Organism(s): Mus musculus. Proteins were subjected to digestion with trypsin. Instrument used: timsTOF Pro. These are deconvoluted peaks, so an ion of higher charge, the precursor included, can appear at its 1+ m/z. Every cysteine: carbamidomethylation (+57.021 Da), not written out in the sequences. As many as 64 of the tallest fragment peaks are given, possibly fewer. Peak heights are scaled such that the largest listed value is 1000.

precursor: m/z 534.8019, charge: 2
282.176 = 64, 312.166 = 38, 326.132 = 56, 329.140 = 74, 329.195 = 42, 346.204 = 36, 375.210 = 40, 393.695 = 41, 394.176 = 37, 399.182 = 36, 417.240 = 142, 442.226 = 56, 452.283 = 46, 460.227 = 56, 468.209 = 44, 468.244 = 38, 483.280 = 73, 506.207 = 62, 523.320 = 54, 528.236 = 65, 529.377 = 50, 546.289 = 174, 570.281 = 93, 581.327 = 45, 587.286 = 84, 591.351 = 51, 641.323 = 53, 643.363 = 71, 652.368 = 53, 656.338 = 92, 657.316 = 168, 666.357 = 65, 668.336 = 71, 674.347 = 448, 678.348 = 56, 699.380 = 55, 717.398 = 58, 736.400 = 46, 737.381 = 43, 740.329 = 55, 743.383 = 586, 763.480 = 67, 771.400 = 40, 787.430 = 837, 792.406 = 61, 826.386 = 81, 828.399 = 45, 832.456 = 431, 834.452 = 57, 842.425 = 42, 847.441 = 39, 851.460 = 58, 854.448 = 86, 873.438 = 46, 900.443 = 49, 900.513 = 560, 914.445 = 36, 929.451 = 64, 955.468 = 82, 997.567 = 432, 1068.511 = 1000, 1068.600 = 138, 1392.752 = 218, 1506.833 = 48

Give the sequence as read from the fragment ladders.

With a charge of 2+, the precursor at m/z 534.8019 amounts to 1067.589 Da as a neutral molecule.

The y ladder begins at 19.018 (water plus a proton) and is read from the C-terminus:
y(n) 346.204: +327.186 = unidentified residues
y(n) 417.240: +71.036 = A
y(n) 546.289: +129.049 = E
y(n) 674.347: +128.058 = Q
y(n) 787.430: +113.083 = L/I
y(n) 900.513: +113.083 = L/I
y(n) 997.567: +97.054 = P
MH+ exceeds the last y ion by 71.03, corresponding to A

b series, N-terminal end first, starting from the mass of a proton (1.007):
b(n) 282.176: +281.169 = unidentified residues
b(n) 523.320: +241.144 = a mass that would fit L/I + Q
b(n) 652.368: +129.048 = E
b(n) 851.460: +199.092 = a mass that would fit A + Q
Difference between MH+ less water and the last b ion: 199.13 = a mass that would fit A + K

Between the cleavages of b 851.460 and y 346.204, by the precursor mass: 128.06 = Q

Reading, N- to C-terminus: APLLQEAQ<gap 199.13> (unresolved stretches are given as masses). Each L may be isoleucine.

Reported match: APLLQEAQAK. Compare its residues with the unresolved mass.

- AK: calculated 199.132, observed 199.13
Total: 1067.598 Da calculated, 1067.589 Da from the precursor.

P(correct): 0.99
Matched peaks: 346.204 y3, 417.240 y4, 546.289 y5, 674.347 y6, 787.430 y7, 900.513 y8, 997.567 y9, 282.176 b3, 523.320 b5, 652.368 b6, 851.460 b8, 656.338 y6-H2O, 657.316 y6-NH3, 1068.600 p, 442.226 int(LQEA), 452.283 int(PLLQ), 581.327 int(PLLQE)